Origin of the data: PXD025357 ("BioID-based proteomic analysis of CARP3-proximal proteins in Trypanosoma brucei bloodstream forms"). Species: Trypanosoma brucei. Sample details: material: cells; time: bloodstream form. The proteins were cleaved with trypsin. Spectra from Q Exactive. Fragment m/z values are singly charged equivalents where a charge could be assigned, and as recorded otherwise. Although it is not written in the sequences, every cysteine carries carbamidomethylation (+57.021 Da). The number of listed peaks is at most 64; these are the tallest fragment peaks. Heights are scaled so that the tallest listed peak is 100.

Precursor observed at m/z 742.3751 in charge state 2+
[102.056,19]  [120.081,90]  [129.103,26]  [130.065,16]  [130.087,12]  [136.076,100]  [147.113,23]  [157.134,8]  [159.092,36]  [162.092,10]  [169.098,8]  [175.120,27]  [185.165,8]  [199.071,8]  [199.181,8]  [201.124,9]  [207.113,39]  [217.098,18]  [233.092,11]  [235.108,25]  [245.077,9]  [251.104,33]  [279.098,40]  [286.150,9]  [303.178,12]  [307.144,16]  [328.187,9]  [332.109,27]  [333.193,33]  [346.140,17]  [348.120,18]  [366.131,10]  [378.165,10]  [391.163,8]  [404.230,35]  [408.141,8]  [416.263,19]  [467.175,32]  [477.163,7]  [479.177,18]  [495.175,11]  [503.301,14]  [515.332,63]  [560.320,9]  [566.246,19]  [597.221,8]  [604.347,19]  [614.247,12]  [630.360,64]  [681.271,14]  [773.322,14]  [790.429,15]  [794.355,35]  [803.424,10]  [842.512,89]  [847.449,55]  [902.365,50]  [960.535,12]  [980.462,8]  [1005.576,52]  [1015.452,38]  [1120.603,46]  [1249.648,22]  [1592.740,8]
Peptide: FSEDYVIDVLQR (secure)
PTMs: none; Elemental formula: C67H102N16O22; Error: +0.1 ppm; Cleavages seen: 9 of 11; Protein match: Uncharacterized protein (Tb11.01.5780, Q382B8); Residues: 74-85; Order not fixed by the main ion series: F1-S2, V6-I7
Identified fragments: 175.120 y1; 303.178 y2; 416.263 y3; 515.332 y4; 630.360 y5; 842.512 y7; 1005.576 y8; 1120.603 y9; 1249.648 y10; 235.108 b2; 479.177 b4; 286.150 y2-NH3; 217.098 b2-H2O; 346.140 b3-H2O; 207.113 a2; 245.077 internal ED; 251.104 internal DY-CO; 279.098 internal DY; 328.187 internal VID; 332.109 internal SED; 378.165 internal DYV; 408.141 internal EDY; 495.175 internal SEDY; 102.056 imm(E); 120.081 imm(F); 136.076 imm(Y)